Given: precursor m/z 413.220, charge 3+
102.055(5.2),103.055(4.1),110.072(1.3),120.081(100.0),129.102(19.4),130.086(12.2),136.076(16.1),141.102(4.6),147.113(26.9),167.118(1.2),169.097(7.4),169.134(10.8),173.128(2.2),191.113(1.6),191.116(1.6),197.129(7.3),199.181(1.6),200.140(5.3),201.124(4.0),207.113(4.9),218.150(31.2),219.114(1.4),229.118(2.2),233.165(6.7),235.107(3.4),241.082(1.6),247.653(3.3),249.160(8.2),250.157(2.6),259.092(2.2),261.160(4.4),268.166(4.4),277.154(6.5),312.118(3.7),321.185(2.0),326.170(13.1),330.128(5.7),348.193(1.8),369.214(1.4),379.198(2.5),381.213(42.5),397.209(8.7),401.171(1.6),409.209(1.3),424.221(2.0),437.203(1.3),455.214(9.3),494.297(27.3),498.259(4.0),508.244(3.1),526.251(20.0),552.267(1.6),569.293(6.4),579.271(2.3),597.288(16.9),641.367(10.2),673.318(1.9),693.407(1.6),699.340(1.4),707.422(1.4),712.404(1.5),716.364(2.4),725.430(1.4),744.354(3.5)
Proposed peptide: APVEEAFLYAK
How sure: 99%
Also possible: none in contention
Molecular formula: C59H88N12O17; Cleavages seen: 9 of 10; Protein match: Xaa-Pro aminopeptidase 3 (XPNPEP3, Q9NQH7); Protein's organism: Homo sapiens; Stretches of unproven order: A1-P2
Fragment assignments: imm. E (102.06), imm. F (120.08), y1-18 (129.10), y1-17 (130.09), imm. Y (136.08), a2 (141.10), y1 (147.11), b2 (169.10), int. PV-28 (169.13), int. AF-28 (191.12), int. PV (197.13), y2-18 (200.14), y2-17 (201.12), int. YA-28 (207.11), y2 (218.15), int. AF (219.11), int. VE (229.12), int. FL-28 (233.17), int. YA (235.11), int. EE-18 (241.08), y4^2 (247.65), int. LY-28 (249.16), b3-18 (250.16), int. EE (259.09), int. FL (261.16), b3 (268.17), int. LY (277.15), int. EEA-18 (312.12), y5^2 (321.19), int. PVE (326.17), int. EEA (330.13), y6-17^2 (348.19), a4 (369.21), b4-18 (379.20), y3 (381.21), b4 (397.21), int. FLY (424.22), int. PVEE (455.21), y4 (494.30), a5 (498.26), b5-18 (508.24), b5 (526.25), a6 (569.29), b6 (597.29), y5 (641.37), int. PVEEAF (673.32), y6 (712.40), a7 (716.36), b7 (744.35)

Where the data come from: Species: Homo sapiens. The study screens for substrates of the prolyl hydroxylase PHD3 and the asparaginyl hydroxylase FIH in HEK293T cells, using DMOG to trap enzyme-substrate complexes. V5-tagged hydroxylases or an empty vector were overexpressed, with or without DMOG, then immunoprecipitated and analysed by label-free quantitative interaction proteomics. Protein digestion was performed with trypsin. Fragment ions were generated by HCD.